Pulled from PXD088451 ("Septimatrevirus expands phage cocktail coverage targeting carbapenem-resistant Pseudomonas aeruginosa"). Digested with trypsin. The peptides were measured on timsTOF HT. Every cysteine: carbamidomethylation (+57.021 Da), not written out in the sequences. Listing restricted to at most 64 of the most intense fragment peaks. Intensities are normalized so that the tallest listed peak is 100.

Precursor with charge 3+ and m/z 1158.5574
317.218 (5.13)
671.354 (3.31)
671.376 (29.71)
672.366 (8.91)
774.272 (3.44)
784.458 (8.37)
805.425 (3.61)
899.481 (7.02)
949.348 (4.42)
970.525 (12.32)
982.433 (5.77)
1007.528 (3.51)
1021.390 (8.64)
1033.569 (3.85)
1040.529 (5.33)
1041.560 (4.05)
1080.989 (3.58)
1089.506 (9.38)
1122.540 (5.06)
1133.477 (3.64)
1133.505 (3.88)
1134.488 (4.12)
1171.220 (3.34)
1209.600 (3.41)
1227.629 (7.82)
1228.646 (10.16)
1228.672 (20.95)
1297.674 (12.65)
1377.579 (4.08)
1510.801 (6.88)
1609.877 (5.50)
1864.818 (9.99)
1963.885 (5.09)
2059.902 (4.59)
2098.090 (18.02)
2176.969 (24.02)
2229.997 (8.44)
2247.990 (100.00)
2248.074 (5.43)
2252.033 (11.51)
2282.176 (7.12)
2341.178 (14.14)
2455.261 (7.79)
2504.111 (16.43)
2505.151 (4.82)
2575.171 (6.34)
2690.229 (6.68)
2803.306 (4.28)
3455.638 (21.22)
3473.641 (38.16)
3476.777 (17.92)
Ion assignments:
y3 317.22
y7 671.38
y8 784.46
y17++ 805.43
y9 899.48
b9 949.35
y10 970.53
y22-H2O++ 1040.53
y11 1041.56
b11 1133.48
b11 isotope 1134.49
y13-NH3 1209.60
y25++ 1227.63
y14 1297.67
y16 1510.80
y17 1609.88
b18 1864.82
b19 1963.89
b20-H2O 2059.90
y22 2098.09
b21 2176.97
b22-H2O 2230.00
b22 2247.99
y24 2341.18
b25 2504.11
b26 2575.17
b27 2690.23
b28 2803.31
precursor 3473.64
Rank 1: SADPQDM[+15.9949]STALGWSTSNVVNVAGQAADLPDAAVAK (90%)
PTMs: oxidation on M7; Elemental formula: C146H233N41O55S; Precursor mass error: +2.5 ppm; Share of listed intensity explained: 69%; Backbone bonds with an ion: 14 of 34; Neutral mass: 3472.650 Da